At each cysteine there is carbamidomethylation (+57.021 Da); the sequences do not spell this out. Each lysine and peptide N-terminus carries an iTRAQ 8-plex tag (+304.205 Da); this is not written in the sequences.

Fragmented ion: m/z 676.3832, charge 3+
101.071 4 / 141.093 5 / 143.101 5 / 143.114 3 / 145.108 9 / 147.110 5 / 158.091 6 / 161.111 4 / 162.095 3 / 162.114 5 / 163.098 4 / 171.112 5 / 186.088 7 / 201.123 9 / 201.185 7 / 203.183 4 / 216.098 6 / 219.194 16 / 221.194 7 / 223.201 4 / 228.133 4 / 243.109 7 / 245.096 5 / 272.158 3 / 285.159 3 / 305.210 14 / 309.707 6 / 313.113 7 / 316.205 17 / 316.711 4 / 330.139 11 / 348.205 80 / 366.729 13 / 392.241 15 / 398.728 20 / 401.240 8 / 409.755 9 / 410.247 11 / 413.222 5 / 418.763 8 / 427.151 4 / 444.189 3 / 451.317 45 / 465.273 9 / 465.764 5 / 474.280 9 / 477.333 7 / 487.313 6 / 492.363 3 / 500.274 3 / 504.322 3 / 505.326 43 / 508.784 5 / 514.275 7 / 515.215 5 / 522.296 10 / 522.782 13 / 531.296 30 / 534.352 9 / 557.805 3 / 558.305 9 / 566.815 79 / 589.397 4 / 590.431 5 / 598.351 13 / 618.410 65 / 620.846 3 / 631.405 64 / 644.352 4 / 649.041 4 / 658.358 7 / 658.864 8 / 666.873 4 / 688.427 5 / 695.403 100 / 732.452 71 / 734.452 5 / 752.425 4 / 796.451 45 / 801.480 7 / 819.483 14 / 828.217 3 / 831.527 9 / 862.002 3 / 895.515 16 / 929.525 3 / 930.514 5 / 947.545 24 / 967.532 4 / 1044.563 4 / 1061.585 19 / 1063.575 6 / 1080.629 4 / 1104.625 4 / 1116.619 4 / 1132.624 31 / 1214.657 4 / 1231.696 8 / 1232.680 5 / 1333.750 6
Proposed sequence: SLINSQNAVTPM(+15.99)K (confidence 0.99)
Modified residues: oxidation on M12; Elemental formula: C73[13C]14H151N23[15N]2O27S; Monoisotopic mass: 2026.1342 Da; Error: -3.2 ppm; Backbone bonds with an ion: 12 of 12; From protein: Xaa-Pro aminopeptidase (PHATRDRAFT_11174, B7FVG8); Species: Phaeodactylum tricornutum; Measured neutral mass: 2026.128 Da; Order taken from the database: none
Fragment annotation: 101.071: immonium Q, 158.091: internal NA-CO, 171.112: internal AV, 186.088: internal NA, 201.123: internal VT, 216.098: internal SQ, 228.133: internal IN, 243.109: internal QN, 245.096: internal PM(+15.99), 272.158: internal AVT, 305.210: tag ion, 316.205: y3-CH4SO++, 330.139: internal NSQ, 348.205: y3++, 366.729: y4-CH4SO++, 392.241: b1+, 398.728: y4++, 451.317: y1+, 477.333: a2+, 487.313: b2-H2O+, 505.326: b2+, 534.352: y2-CH4SO+, 598.351: y2+, 618.410: b3+, 631.405: y3-CH4SO+, 695.403: y3+, 732.452: b4+, 796.451: y4+, 801.480: b5-H2O+, 819.483: b5+, 895.515: y5+, 929.525: b6-H2O+, 930.514: b6-NH3+, 947.545: b6+, 1044.563: b7-NH3+, 1061.585: b7+, 1063.575: y7-NH3+, 1104.625: a8+, 1132.624: b8+, 1214.657: b9-NH3+, 1231.696: b9+

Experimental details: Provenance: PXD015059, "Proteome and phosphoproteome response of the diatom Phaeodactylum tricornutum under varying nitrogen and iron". Source species: Phaeodactylum tricornutum. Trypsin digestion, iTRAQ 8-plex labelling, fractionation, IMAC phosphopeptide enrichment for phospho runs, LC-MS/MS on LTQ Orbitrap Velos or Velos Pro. Recorded for this sample: material: cells. Enzyme used for proteolysis: trypsin. Instrument used: LTQ Orbitrap Velos.